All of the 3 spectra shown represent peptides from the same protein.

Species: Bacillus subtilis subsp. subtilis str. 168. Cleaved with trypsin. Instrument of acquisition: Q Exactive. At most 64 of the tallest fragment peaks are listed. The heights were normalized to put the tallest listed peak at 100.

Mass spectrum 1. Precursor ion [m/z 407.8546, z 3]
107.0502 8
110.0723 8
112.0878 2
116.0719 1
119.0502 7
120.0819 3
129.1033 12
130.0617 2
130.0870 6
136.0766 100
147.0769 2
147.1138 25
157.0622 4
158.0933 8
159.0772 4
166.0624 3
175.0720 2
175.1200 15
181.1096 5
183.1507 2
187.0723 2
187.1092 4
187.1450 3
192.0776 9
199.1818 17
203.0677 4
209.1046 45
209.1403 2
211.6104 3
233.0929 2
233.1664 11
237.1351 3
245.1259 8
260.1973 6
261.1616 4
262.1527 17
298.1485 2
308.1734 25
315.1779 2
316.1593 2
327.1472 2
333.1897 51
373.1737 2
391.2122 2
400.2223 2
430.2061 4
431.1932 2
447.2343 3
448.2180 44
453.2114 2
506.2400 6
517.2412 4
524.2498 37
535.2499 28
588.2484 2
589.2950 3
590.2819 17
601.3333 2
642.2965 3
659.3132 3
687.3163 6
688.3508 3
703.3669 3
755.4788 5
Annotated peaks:
175.1200 → y1 +R
262.1527 → y2 +S
333.1897 → y3 +A
448.2180 → y4 +N(deam)
535.2499 → y5 +S
209.1046 → b2 +AH
308.1734 → b3 +V
524.2498 → b5 +TD
687.3163 → b6 +Y
158.0933 → y1-17
245.1259 → y2-17
315.1779 → y3-18
430.2061 → y4-18
431.1932 → y4-17
517.2412 → y5-18
391.2122 → b4-18
506.2400 → b5-18
181.1096 → a2
159.0772 → internal AS
175.0720 → internal SN(deam)-28
187.0723 → internal N(deam)A
203.0677 → internal SN(deam)
209.1403 → internal HV-28
237.1351 → internal HV
453.2114 → internal HVTD
110.0723 → Imm-H
112.0878 → Imm-R-17
136.0766 → Imm-Y
Best candidate: AHVTDYSN(deam)ASR
Est. probability: 99%

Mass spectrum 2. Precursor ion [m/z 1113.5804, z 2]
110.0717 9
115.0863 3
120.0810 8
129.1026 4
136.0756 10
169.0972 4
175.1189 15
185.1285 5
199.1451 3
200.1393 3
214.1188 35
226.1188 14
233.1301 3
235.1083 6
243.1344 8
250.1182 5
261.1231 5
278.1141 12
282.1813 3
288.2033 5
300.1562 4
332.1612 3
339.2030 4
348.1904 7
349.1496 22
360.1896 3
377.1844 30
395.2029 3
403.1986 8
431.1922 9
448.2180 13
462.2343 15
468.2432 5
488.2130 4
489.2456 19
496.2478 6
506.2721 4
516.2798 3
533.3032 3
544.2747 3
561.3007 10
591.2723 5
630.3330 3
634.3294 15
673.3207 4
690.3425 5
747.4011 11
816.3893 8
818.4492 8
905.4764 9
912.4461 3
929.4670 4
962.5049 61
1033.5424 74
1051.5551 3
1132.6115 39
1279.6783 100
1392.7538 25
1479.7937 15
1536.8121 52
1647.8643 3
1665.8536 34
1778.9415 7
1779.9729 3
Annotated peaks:
175.1189 → y1 +R
288.2033 → y2 +L
506.2721 → y3 +W(diox)
634.3294 → y4 +Q
818.4492 → y6 +AI
905.4764 → y7 +S
962.5049 → y8 +G
1033.5424 → y9 +A
1132.6115 → y10 +V
1279.6783 → y11 +F
1392.7538 → y12 +I
1479.7937 → y13 +S
1536.8121 → y14 +G
1665.8536 → y15 +E
1778.9415 → y16 +L
214.1188 → b2 +VN
377.1844 → b3 +Y
448.2180 → b4 +A
561.3007 → b5 +L
690.3425 → b6 +E
489.2456 → y3-17
1647.8643 → y15-18
431.1922 → b4-17
544.2747 → b5-17
673.3207 → b6-17
816.3893 → b8-18
929.4670 → b9-18
185.1285 → internal AL
235.1083 → internal YA
243.1344 → internal LE
250.1182 → internal NY-28
278.1141 → internal NY
300.1562 → internal LEG
332.1612 → internal W(diox)L
348.1904 → internal YAL
349.1496 → internal NYA
462.2343 → internal NYAL
120.0810 → Imm-F
136.0756 → Imm-Y
Best candidate: VNYALEGSIFVAGSAIQW(diox)LR
Est. probability: 90%

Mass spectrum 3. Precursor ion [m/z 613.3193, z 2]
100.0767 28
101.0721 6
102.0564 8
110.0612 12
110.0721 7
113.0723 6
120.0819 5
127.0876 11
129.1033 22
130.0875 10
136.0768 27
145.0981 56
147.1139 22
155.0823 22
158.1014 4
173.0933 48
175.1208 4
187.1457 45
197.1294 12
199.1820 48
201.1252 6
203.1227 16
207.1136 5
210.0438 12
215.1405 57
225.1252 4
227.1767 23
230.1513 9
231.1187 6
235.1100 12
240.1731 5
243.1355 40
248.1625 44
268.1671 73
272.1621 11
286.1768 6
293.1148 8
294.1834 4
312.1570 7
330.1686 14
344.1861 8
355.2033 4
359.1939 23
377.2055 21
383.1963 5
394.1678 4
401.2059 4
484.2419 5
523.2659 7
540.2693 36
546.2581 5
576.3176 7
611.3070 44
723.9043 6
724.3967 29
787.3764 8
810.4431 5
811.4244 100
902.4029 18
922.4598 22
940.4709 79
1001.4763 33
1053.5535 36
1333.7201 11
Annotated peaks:
147.1139 → y1 +K
248.1625 → y2 +T
377.2055 → y3 +Q(deam)
540.2693 → y4 +Y
611.3070 → y5 +A
724.3967 → y6 +L
811.4244 → y7 +S
940.4709 → y8 +E
1053.5535 → y9 +L
173.0933 → b2 +AT
286.1768 → b3 +L
129.1033 → y1-18
130.0875 → y1-17
230.1513 → y2-18
359.1939 → y3-18
922.4598 → y8-18
155.0823 → b2-18
268.1671 → b3-18
484.2419 → b5-18
145.0981 → a2
187.1457 → internal TL-28
197.1294 → internal TL-18
201.1252 → internal SL
207.1136 → internal AY-28
215.1405 → internal TL
225.1252 → internal LE-18
235.1100 → internal AY
243.1355 → internal LE
272.1621 → internal SLA
293.1148 → internal YQ(deam)
312.1570 → internal LES-18
330.1686 → internal LES
344.1861 → internal TLE
401.2059 → internal ESLA
102.0564 → Imm-E
136.0768 → Imm-Y
Best candidate: ATLESLAYQ(deam)TK
Est. probability: 99%

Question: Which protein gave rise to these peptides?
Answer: Glycerol kinase (glpK, P18157).

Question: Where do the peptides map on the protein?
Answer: AHVTDYSNASR (177-187), VNYALEGSIFVAGSAIQWLR (297-316), ATLESLAYQTK (378-388).

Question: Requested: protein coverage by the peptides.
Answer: The sequence coverage is 42 of 496 residues, equal to 8%.